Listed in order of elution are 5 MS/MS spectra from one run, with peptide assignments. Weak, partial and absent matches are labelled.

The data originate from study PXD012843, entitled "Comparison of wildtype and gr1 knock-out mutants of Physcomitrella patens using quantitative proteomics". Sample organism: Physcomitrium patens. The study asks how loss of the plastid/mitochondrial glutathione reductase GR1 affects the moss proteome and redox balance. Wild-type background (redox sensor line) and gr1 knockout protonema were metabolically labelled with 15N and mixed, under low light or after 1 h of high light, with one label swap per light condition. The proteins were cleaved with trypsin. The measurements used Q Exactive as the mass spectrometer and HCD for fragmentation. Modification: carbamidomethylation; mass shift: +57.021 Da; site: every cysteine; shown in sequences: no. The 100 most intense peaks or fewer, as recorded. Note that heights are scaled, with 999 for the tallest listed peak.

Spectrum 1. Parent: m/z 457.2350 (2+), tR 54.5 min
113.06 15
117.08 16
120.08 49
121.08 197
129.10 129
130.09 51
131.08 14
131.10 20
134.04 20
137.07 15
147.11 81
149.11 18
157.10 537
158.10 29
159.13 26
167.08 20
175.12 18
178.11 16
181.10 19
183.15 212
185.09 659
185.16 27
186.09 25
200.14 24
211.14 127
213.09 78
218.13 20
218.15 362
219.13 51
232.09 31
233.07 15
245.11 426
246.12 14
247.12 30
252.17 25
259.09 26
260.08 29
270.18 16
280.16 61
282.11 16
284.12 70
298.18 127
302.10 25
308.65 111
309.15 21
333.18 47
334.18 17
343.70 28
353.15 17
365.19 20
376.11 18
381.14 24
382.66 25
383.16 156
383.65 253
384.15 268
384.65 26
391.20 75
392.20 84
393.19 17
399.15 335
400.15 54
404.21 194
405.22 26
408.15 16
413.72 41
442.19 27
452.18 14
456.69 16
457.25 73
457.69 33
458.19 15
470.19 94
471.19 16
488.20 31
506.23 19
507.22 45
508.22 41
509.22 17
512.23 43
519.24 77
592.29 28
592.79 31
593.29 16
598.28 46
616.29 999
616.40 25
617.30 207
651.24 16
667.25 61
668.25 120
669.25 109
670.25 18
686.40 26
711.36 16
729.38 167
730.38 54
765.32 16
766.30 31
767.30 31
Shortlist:
#1 SPLPDADAK - almost certain
Modified residues: none
Bond coverage: 8 of 8
Protein match: Uncharacterized protein (LOC112291799, A0A2K1JIX3)
Cleavage: one end was not made by the enzyme
Order taken from the database: none
Peak identities: y1-H2O (129.10), y1-NH3 (130.09), y1 (147.11), a2 (157.10), a2 isotope (158.10), b2-H2O (167.08), internal PL-CO (183.15), b2 (185.09), b2 isotope (186.09), y2-H2O (200.14), internal PL (211.14), internal PD (213.09), y2 (218.15), a3 (270.18), b3-H2O (280.16), internal PDA (284.12), b3 (298.18), internal DAD (302.10), y6++ (308.65), y6++ isotope (309.15), y3 (333.18), y3 isotope (334.18), y7++ (365.19), internal PDAD (399.15), internal PDAD isotope (400.15), y4 (404.21), y4 isotope (405.22), y8++ (413.72), internal PDADA (470.19), internal PDADA isotope (471.19), y5 (519.24), y6-H2O (598.28), y6 (616.29), y6 isotope (617.30), y7-H2O (711.36), y7 (729.38), y7 isotope (730.38)

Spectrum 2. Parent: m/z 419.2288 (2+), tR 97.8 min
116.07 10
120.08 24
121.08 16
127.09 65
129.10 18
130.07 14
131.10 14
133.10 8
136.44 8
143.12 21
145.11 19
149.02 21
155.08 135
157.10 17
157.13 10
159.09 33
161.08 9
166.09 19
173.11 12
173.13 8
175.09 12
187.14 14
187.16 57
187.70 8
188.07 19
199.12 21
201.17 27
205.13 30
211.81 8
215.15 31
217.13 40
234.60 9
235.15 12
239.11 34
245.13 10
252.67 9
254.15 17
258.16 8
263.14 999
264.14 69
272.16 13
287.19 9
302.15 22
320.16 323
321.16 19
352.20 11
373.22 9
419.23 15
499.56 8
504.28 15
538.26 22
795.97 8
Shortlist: unknown

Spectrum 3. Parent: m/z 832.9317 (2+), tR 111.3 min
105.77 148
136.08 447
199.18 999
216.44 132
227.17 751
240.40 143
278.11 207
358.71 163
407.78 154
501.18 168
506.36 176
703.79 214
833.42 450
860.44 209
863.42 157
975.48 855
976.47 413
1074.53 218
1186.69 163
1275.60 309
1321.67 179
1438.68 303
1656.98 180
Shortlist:
#1 IIYGGSVN(deam)GANSAELAK - highly likely
Modified residues: deamidation on N8
Bond coverage: 5 of 16
Protein match: Triosephosphate isomerase (LOC112288984, A0A2K1JU17)
Order taken from the database: G4-S6, G9-K17
Peak identities: immonium Y (136.08), a2 (199.18), b2 (227.17), y9 (860.44), y10 (975.48), y10 isotope (976.47), y11 (1074.53), y14 (1275.60), y15 (1438.68)

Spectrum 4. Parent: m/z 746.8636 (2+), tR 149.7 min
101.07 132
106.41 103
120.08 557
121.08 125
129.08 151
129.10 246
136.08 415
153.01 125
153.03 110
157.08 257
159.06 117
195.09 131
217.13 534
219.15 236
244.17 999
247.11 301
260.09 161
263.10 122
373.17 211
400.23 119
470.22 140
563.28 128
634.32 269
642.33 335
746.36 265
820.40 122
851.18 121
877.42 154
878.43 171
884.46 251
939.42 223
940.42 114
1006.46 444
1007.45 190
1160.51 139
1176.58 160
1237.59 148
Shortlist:
#1 LSDGIEGWAGFDPK with an M+1 precursor - almost certain
Modified residues: none
Bond coverage: 8 of 13
Protein match: Cytochrome P450 (LOC112281394, A9ST64)
Order taken from the database: L1-D3, G10-D12, P13-K14
Peak identities: immonium F (120.08), y1-H2O (129.10), y2 (244.17), internal SDG (260.09), b4 (373.17), y5 (563.28), y6 (634.32), prec++ (746.36), y7 (820.40), y8 (877.42), y8 isotope (878.43), y9 (1006.46), y11 (1176.58)

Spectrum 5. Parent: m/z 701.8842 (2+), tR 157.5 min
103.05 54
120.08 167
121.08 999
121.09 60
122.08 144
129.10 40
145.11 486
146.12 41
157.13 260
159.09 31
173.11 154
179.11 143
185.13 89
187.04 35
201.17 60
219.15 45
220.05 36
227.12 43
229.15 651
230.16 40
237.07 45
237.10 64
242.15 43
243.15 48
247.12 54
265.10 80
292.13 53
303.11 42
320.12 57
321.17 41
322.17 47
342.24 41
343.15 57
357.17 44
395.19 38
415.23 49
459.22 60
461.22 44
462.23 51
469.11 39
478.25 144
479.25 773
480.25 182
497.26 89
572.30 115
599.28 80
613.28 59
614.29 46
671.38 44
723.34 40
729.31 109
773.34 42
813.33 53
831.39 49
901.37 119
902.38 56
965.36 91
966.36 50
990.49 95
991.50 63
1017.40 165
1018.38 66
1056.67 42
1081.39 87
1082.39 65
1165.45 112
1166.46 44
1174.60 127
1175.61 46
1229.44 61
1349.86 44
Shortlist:
#1 AIGDFVSENKLPL - about even
Peak identities: immonium F (120.08), a2 (157.13), b2 (185.13), y2 (229.15), y2 isotope (230.16), b3 (242.15), internal GDF (320.12), y3 (342.24), b4 (357.17), internal SENK (459.22), y10-H2O++ (572.30), b11 (1174.60), b11 isotope (1175.61)